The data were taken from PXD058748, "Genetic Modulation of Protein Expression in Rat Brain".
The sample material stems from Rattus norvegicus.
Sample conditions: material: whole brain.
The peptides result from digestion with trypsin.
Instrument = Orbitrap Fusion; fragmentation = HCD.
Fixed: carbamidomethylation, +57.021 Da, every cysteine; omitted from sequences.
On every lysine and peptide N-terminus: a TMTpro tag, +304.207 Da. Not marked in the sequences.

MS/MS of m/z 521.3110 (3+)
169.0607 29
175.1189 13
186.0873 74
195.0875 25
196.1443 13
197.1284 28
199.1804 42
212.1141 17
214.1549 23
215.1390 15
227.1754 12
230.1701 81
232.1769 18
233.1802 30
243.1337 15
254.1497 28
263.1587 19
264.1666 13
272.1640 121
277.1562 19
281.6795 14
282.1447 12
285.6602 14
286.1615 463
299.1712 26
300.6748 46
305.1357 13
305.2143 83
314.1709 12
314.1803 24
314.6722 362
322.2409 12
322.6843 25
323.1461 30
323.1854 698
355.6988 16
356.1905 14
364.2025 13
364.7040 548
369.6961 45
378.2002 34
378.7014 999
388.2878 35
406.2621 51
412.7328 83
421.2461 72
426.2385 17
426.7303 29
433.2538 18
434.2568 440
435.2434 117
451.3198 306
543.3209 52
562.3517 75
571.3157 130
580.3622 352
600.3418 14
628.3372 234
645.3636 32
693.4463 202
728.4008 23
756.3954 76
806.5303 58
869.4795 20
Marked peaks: 451.32: y1 | 580.36: y2 | 693.45: y3 | 806.53: y4 | 434.26: b1 | 571.32: b2 | 286.16: b2^2 | 628.34: b3 | 314.67: b3^2 | 756.40: b4 | 378.70: b4^2 | 869.48: b5 | 435.24: b5^2 | 562.35: y2-H2O | 281.68: y2-H2O^2 | 277.16: b2-H2O^2 | 369.70: b4-H2O^2 | 426.24: b5-H2O^2 | 426.73: b5-NH3^2 | 406.26: a1 | 543.32: a2 | 600.34: a3 | 728.40: a4 | 186.09: internal GQ | 195.09: internal HG | 199.18: internal LL-CO | 215.14: internal LE-CO | 227.18: internal LL | 243.13: internal LE | 299.17: internal GQL | 323.15: internal HGQ | 305.21: whole tag
Likeliest peptide: EHGQLLEK (0.99)
Explained intensity: 67%; Bonds covered: 7 of 7; Taxon: Rattus norvegicus